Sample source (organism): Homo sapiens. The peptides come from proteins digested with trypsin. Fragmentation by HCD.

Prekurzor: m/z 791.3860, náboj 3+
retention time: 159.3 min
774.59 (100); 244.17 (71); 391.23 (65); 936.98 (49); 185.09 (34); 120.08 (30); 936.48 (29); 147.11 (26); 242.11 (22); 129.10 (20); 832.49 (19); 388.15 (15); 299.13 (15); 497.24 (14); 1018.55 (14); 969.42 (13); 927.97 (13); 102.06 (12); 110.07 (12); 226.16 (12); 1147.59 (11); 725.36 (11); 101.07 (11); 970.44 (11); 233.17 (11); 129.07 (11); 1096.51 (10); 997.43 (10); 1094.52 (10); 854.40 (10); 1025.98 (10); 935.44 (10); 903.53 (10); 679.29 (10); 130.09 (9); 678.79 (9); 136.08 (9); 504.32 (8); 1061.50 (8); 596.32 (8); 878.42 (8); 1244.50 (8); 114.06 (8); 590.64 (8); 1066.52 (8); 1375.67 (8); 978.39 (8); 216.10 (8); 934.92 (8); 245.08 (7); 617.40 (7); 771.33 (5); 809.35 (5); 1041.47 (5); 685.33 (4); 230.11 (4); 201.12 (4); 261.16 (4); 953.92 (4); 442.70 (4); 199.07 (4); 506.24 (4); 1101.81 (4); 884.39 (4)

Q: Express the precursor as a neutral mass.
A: 2371.136 Da, where the mass equals 3 times (m/z − 1.00728).

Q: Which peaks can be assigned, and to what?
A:
- 101.07: imm Q
- 102.06: imm E
- 114.06: b1
- 120.08: imm F
- 129.07: AG internal
- 129.10: y1-H2O
- 130.09: y1-NH3
- 147.11: y1
- 185.09: b2
- 216.10: SQ internal
- 226.16: y2-H2O
- 233.17: IF-CO internal
- 242.11: b3
- 244.17: y2
- 245.08: ED internal
- 261.16: IF internal
- 299.13: b4
- 391.23: y3
- 497.24: PRAGD internal
- 504.32: y4
- 596.32: PRAGDV internal
- 617.40: y5
- 832.49: y7
- 903.53: y8
- 927.97: y17-NH3^2+
- 934.92: b19^2+
- 936.48: y17^2+
- 936.98: y17^2+ isotope
- 997.43: b11
- 1018.55: y9
- 1094.52: y21^2+
- 1096.51: b12
- 1147.59: y10

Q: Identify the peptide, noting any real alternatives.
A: [Acetyl]-AAGGSDPRAGDVEEDASQLIFPK
Confidence: near certain, 99%

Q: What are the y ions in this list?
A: y1, y2, y3, y4, y5, y7, y8, y9, y10, y17 and y21.

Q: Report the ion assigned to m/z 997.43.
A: Ion: b11. m/z: 997.43. Corresponds to the first 11 residues (AAGGSDPRAGD), charge 1+.

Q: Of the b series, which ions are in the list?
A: b1, b2, b3, b4, b11, b12 and b19.

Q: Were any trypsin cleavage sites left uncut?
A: Missed sites: 1, after R8.